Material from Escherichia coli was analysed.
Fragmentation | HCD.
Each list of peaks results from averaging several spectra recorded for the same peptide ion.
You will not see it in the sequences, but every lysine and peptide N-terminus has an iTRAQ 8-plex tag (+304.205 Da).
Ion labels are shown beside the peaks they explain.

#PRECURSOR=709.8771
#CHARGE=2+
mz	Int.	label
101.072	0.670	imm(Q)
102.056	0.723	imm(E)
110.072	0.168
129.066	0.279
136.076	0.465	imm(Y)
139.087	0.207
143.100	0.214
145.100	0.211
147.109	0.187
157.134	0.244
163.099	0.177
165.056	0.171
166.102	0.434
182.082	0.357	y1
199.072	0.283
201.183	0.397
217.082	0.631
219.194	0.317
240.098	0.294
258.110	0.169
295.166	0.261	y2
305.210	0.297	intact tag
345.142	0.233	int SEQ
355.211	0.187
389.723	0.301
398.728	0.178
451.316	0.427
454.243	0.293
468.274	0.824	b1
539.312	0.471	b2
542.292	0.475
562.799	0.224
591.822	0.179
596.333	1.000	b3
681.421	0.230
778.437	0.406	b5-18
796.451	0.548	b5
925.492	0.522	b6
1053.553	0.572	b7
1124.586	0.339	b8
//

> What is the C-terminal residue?
Y, that is, tyrosine.

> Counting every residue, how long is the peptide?
Residues: 10.

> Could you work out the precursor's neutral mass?
Evaluating 2 × (m/z − 1.00728) gives 1417.740 Da.

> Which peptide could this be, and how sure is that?
YAGLSEQALY
Confidence: very strong